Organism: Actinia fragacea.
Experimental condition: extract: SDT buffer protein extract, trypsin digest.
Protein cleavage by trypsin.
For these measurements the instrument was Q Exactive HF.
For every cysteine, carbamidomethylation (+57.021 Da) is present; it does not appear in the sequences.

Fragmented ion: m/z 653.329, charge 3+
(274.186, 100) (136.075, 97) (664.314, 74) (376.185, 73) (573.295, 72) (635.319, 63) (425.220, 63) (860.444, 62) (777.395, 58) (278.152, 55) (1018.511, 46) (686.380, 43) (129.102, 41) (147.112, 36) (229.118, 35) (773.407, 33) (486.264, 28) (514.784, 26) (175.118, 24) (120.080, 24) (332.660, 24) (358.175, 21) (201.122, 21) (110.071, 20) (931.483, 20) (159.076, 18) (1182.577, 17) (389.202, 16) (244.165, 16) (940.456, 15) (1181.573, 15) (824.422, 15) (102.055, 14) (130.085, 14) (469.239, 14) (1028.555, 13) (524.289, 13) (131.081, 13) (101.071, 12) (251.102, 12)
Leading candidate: IHNGNQLYSASSLSPDVR
Confidence in the match: confident, 99%
PTMs: none
Share of listed intensity explained: 62%
Bond coverage: 11 of 17
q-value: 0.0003
Precursor neutral mass: 1956.965 Da
Peak labels: y2 = 274.186, imm(Y) = 136.075, b6 = 664.314, y5 = 573.295, y8 = 860.444, b7 = 777.395, y10 = 1018.511, y6 = 686.380, y7 = 773.407, y4 = 486.264, y1 = 175.118, b6^2+ = 332.660, internal-SL = 201.122, imm(H) = 110.071, y9 = 931.483, internal-SA = 159.076, y11 iso1 = 1182.577, b7^2+ = 389.202, b8 = 940.456, y11 = 1181.573, y4-NH3 = 469.239, internal-SA-CO = 131.081, imm(Q) = 101.071, internal-YS = 251.102